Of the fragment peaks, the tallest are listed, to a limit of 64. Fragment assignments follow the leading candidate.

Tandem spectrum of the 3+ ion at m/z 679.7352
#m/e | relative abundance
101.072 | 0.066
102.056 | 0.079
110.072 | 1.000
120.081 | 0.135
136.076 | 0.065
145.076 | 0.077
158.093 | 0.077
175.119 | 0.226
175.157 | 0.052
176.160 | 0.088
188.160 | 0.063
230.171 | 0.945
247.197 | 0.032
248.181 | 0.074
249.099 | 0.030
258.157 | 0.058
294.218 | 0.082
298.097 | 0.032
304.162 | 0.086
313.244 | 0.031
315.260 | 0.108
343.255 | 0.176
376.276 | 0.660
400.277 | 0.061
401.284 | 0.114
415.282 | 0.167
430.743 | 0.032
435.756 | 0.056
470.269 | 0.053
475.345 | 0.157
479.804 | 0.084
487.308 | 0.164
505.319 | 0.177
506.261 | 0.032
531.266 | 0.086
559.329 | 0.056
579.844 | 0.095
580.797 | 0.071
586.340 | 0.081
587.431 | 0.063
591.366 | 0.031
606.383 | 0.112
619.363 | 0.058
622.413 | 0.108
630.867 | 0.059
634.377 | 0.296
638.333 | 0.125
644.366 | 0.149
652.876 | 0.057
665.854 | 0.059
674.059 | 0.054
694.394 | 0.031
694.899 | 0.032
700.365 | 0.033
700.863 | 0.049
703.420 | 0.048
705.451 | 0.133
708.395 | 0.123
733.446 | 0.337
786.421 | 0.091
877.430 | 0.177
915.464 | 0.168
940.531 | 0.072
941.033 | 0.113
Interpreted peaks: 101.072 -> imm(Q), 102.056 -> imm(E), 120.081 -> imm(F), 230.171 -> whole tag, 294.218 -> b(1) 2+, 376.276 -> y(1), 415.282 -> b(3) 2+, 475.345 -> y(2), 479.804 -> b(4) 2+, 579.844 -> b(6) 2+, 587.431 -> b(1), 622.413 -> y(3), 644.366 -> b(7) 2+, 674.059 -> p-NH3 3+, 708.395 -> b(8) 2+, 733.446 -> y(4)-NH3
Peptide: (tmt)-K(tmt)LEEE(me)GEQFVK(tmt)
Confidence in the match: 80%
Competing matches: (tmt)-K(tmt)LEEEGE(me)QFVK(tmt) 5%; none of these 15%
Protein: Sterol carrier protein 2 (Scp2, P32020) | Organism: Mus musculus

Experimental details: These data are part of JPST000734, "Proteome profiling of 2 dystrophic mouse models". Taxonomy: Mus musculus. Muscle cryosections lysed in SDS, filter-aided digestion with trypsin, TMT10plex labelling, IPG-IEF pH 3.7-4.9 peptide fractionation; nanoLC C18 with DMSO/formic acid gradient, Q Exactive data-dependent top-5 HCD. The sample: strain: C57BL/6 background; material: tibialis anterior muscle; health: mixed: healthy and Duchenne muscular dystrophy models; time: 16 weeks of age; multiplexed genotypes: wild type, mdx, mdx52 (3 mice each); fraction: IEF fraction 70. Enzymatic digestion was performed using trypsin. Tandem mass spectra were obtained on Q Exactive by means of HCD fragmentation.